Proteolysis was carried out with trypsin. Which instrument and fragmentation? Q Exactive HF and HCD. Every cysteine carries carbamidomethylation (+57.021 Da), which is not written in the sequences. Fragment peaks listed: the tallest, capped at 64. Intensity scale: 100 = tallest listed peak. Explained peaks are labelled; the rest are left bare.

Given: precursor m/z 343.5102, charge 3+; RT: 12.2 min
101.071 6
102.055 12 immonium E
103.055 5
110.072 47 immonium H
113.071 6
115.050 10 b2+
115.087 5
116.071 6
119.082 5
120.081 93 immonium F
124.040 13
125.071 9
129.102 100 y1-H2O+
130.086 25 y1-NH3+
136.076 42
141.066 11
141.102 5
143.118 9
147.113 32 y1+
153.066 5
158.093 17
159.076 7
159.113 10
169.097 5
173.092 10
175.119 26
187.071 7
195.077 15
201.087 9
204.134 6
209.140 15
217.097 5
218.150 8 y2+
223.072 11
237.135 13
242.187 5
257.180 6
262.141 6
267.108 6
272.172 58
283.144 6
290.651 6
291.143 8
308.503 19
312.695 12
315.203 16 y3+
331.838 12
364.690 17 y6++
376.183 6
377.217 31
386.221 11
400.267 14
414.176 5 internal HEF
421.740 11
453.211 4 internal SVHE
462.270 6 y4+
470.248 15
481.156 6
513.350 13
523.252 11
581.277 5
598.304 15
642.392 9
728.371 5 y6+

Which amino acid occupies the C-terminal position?
Lysine (K).

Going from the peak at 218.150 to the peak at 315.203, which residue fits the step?
The match is proline (P): gap 97.053, residue mass 97.053.

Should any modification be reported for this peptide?
The answer is no.

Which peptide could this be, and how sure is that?
GGSVHEFPAK
Chance of being right: 99%

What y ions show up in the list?
y1, y2, y3, y4 and y6.

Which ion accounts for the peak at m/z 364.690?
m/z 364.690 is assigned as y6++, that is, the last 6 residues (HEFPAK), charge 2+.

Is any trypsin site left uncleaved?
Zero.